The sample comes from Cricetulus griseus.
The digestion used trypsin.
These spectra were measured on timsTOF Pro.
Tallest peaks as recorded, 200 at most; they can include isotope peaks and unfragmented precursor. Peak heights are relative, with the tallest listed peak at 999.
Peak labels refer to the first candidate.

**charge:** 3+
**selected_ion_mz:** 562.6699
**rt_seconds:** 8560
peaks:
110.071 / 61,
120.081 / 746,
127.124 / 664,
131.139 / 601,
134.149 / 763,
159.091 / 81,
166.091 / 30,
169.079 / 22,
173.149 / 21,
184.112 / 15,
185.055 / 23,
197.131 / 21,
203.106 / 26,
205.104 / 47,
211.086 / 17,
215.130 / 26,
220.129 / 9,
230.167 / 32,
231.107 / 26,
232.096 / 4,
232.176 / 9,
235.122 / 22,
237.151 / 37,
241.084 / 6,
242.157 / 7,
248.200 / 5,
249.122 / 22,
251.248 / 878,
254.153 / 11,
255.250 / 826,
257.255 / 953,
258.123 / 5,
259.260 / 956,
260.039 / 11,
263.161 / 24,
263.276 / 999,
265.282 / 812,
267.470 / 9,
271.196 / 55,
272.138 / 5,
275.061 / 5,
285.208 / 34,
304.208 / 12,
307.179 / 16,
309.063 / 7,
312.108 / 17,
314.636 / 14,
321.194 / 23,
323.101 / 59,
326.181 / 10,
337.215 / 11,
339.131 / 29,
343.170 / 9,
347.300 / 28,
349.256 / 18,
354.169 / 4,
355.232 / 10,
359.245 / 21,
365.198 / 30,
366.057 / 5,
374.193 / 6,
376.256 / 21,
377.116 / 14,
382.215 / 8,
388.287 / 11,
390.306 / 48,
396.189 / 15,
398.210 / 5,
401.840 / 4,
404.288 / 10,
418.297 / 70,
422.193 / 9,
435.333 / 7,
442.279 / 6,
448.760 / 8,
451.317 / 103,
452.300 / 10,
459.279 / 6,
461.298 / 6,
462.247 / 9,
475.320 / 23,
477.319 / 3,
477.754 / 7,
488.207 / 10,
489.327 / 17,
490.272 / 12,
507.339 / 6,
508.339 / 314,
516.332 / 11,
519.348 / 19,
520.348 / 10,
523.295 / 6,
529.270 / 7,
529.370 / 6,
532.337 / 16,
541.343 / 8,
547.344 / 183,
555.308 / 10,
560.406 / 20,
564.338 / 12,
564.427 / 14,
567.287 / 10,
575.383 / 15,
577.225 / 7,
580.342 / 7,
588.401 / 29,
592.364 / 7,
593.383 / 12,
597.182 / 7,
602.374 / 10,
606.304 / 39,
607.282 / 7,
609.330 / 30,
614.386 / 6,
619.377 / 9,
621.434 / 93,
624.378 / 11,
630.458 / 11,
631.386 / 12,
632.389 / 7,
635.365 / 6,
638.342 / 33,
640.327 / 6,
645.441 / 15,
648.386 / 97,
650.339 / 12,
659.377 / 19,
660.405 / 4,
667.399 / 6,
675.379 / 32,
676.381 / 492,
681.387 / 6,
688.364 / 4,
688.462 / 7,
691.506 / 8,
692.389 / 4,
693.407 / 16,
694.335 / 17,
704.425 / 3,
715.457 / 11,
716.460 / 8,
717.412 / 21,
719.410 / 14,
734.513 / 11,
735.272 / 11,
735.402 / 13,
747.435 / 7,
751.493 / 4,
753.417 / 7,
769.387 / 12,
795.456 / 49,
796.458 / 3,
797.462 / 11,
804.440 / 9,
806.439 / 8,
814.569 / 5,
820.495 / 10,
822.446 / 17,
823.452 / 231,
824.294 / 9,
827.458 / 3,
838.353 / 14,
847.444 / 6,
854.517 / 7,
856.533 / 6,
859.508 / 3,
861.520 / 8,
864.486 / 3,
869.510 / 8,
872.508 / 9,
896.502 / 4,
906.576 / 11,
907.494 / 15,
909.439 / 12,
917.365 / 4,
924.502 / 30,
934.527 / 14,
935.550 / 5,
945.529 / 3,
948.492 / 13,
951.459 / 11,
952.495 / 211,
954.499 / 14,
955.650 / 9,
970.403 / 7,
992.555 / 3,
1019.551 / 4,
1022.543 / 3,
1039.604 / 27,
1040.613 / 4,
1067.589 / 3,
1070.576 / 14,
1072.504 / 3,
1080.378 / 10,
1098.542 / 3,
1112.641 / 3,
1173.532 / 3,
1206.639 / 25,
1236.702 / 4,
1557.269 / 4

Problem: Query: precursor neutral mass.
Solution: 1684.988 Da, from (m/z − 1.00728) × 3.

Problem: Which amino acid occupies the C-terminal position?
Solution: Lysine, written K.

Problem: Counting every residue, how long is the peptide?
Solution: 9 residues in total.

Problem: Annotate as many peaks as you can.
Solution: y_1 (451.317); y_2 (508.339); y_3 (621.434); y_4 (734.513); b_1 (418.297); b_2 (547.344); b_3 (676.381); b_4 (823.452); b_5 (952.495); y_4-17^2 (359.245); a_1 (390.306); a_2 (519.348); a_3 (648.386); a_4 (795.456); a_5 (924.502); imm F (120.081); tag reporter (127.124); tag reporter (131.139); tag reporter (134.149); a_2 isotope (520.348); a_4 isotope (796.458)

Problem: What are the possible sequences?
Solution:
1) (tmtpro)-LEEFELLGK(tmtpro)	99%

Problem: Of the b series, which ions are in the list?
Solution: b1, b2, b3, b4 and b5.